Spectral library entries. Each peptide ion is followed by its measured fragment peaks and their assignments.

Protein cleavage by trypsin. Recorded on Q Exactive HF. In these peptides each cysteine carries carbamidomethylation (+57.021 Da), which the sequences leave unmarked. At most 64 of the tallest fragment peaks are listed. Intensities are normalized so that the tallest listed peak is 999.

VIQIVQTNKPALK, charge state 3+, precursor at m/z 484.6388
- 101.072 215 Imm-Q
- 102.056 44
- 110.072 45
- 120.081 84
- 129.066 81
- 129.103 305 y1-H2O
- 130.087 143 y1-NH3
- 131.118 58
- 136.076 57
- 141.103 33 int. PA-CO
- 147.113 217 y1
- 169.098 71 int. PA
- 169.134 45
- 173.056 32
- 175.119 87
- 183.113 127
- 185.165 999 a2
- 196.145 135
- 197.129 197
- 201.124 267
- 202.108 47
- 211.108 91
- 212.105 34
- 213.160 208 b2
- 214.155 389 int. IQ-CO
- 224.140 95
- 225.124 45
- 226.120 69
- 228.135 90 int. VQ
- 229.118 37
- 242.150 330 int. IQ
- 243.149 69
- 246.157 33
- 260.198 78 y2
- 268.130 46
- 282.182 58 int. PAL
- 313.674 144
- 323.210 43 b3-H2O
- 341.218 104 b3
- 344.194 34 int. TNK
- 355.235 31 int. IQI
- 410.279 49 y4-H2O
- 428.288 322 y4
- 441.266 61 y8-H2O++
- 441.758 78 y8-NH3++
- 450.269 42 y8++
- 499.802 73 y9++
- 524.322 31
- 529.289 177
- 556.361 58
- 556.845 57
- 570.798 54
- 571.307 46
- 611.371 115 y11-H2O++
- 611.869 169 y11-NH3++
- 625.367 39
- 626.344 83
- 670.427 66 y6
- 683.368 32
- 740.386 261
- 771.475 165 y7
- 882.510 103 y8-NH3
- 899.531 122 y8
- 998.599 154 y9
ID confidence: firm, 99%

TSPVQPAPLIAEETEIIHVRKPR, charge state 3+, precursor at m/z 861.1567
- 183.150 12 int. PL-CO
- 185.093 11 int. SP
- 189.087 14 b2
- 197.129 138 int. PV
- 211.144 17 int. PL
- 214.155 33
- 228.135 20 int. VQ
- 266.151 14 int. PAP
- 268.130 51 b3-H2O
- 272.172 14 y2
- 279.136 10
- 284.162 14 int. SPV
- 286.141 22 b3
- 297.156 11 int. QPA
- 297.193 17
- 307.177 12
- 325.187 247 int. PVQ
- 351.204 12
- 357.214 25 a4
- 367.198 17 b4-H2O
- 379.236 10 int. PAPL
- 385.209 25 b4
- 400.269 14 y3
- 412.220 12 int. SPVQ
- 462.270 11
- 490.268 13
- 493.280 14 int. EIIH
- 495.257 22 b5-H2O
- 513.266 18 b5
- 624.882 10 y10++
- 634.390 19
- 634.704 20
- 689.408 15 y11++
- 721.409 10
- 727.085 70
- 727.418 105
- 789.443 61 y13++
- 792.792 10
- 798.799 15
- 845.986 42 y14++
- 902.527 13 y15++
- 942.543 20 y16-NH3++
- 951.053 130 y16++
- 986.570 43 y17++
- 1013.593 15
- 1026.590 49 y18-NH3++
- 1035.101 701 y18++
- 1035.599 999 y18++ iso1
- 1090.120 13 y19-H2O++
- 1090.617 109 y19-NH3++
- 1099.128 59 y19++
- 1099.630 101 y19++ iso1
- 1131.637 11
- 1148.664 34 y20++
- 1149.165 52 y20++ iso1
- 1197.203 20
- 1197.693 38
- 1560.842 11 y13-NH3
ID confidence: firm, 99%

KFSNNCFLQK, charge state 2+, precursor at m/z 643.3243
- 97.192 37
- 101.071 113 Imm-Q
- 101.108 45 a1
- 102.055 30
- 110.072 97
- 120.081 185 Imm-F
- 127.087 24
- 129.066 30
- 129.103 721 y1-H2O
- 130.087 123 y1-NH3
- 133.043 31 Imm-C(cam)
- 136.076 62
- 145.098 21
- 147.113 220 y1
- 175.119 70
- 205.099 22
- 215.139 27
- 231.149 59
- 239.151 30
- 240.134 54
- 242.150 40
- 257.161 84 y2-H2O
- 258.119 20
- 258.143 126 y2-NH3
- 260.198 19
- 269.125 33
- 275.172 60 y2
- 276.170 52 b2
- 279.134 999
- 287.134 24
- 304.662 30
- 388.255 49 y3
- 395.178 40
- 446.197 20
- 476.159 30 int. SNNC
- 535.328 23 y4
- 565.246 22
- 634.336 20
- 634.814 37 p-NH3++
- 660.304 21
- 724.294 30
- 734.288 20 b6-NH3
- 736.305 28
- 751.318 42 b6
- 807.349 25
- 809.398 29 y6
- 823.357 34
- 864.368 20
- 887.357 32
- 890.384 28
- 898.393 64 b7
- 906.415 23 y7-NH3
- 908.399 31
- 936.428 21
- 963.444 27
- 979.468 45
- 989.448 36
- 990.443 37
- 993.450 26 b8-H2O
- 994.439 27 b8-NH3
- 1007.470 97
- 1010.470 132 y8
- 1140.516 27 y9-NH3
- 1157.535 105 y9
ID confidence: firm, 99%

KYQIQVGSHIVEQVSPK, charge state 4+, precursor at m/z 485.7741
- 136.076 173 Imm-Y
- 147.113 298 y1
- 157.098 111 y3-H2O++
- 183.113 175
- 185.092 68 int. SP
- 195.113 236
- 199.181 222
- 200.140 75
- 212.140 299
- 223.156 102 int. HI-CO
- 225.098 91 int. SH
- 226.155 203 y2-H2O
- 242.150 157 int. QI
- 244.166 999 y2
- 244.647 130
- 246.099 86
- 251.151 100 int. HI
- 253.161 178
- 264.110 117 int. GSH-H2O
- 274.155 102 b2-H2O
- 282.120 319 int. GSH
- 292.130 234 int. YQ
- 292.166 188 b2
- 331.199 589 y3
- 353.192 94
- 375.204 126
- 381.189 155 int. VGSH
- 395.204 172 int. GSHI
- 402.214 280 b3-H2O
- 403.198 223 b3-NH3
- 405.210 80
- 420.225 746 b3
- 430.267 115 y4
- 464.229 71
- 466.280 114
- 488.288 112
- 492.221 183
- 494.274 211
- 505.315 119 a4
- 512.772 76
- 516.287 136 b4-NH3
- 518.795 221 y9++
- 521.279 99 b9++
- 533.310 427 b4
- 541.303 81 y5-NH3
- 550.336 238
- 558.326 96 y5
- 577.312 68
- 590.821 288 y11++
- 593.341 75
- 605.306 120
- 623.322 73
- 640.356 280 y12++
- 644.343 83 b5-NH3
- 661.368 116 b5
- 687.368 231 y6
- 695.874 159 y13-NH3++
- 696.375 200 y13-NH3++ iso1
- 704.375 87
- 746.406 273
- 786.438 476 y7
- 850.444 102
- 899.523 285 y8
- 961.476 66
ID confidence: firm, 99%

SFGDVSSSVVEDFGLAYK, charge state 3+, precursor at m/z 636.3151
- 136.076 424 Imm-Y
- 143.118 62 int. GL-CO
- 147.113 274 y1
- 157.133 76
- 159.077 100
- 162.091 77
- 169.097 67 int. VS-H2O
- 171.113 71 int. GL
- 175.120 172
- 187.072 127
- 187.108 152 int. VS
- 187.144 73
- 201.124 235 int. VE-CO
- 207.113 999 a2
- 215.139 97
- 229.119 142 int. VE
- 235.108 310 b2
- 242.151 103 int. GLA
- 244.092 99
- 247.181 68
- 255.146 62
- 272.125 68 int. GDV
- 272.173 158
- 292.130 64 b3
- 310.177 351 y2
- 311.142 285
- 320.124 193 int. FGD
- 339.138 175
- 341.146 79
- 341.220 187
- 343.165 87
- 344.147 81 int. VED
- 359.157 62 int. GDVS
- 366.154 62
- 381.214 360 y3
- 407.157 191 b4
- 409.220 81
- 431.154 115
- 438.205 87
- 478.232 69 a5
- 488.216 95 b5-H2O
- 494.299 113 y4
- 504.246 69
- 506.226 182 b5
- 544.242 63
- 551.319 316 y5
- 556.293 107
- 575.247 114 b6-H2O
- 593.259 86 b6
- 595.394 451
- 633.293 84
- 644.267 90
- 670.337 65
- 698.391 323 y6
- 731.298 139
- 732.455 107
- 749.311 114 b8-H2O
- 767.323 85 b8
- 813.417 403 y7
- 833.509 196
- 848.382 62 b9-H2O
- 924.453 76 y8-H2O
- 942.458 532 y8
- 1041.526 334 y9
ID confidence: firm, 99%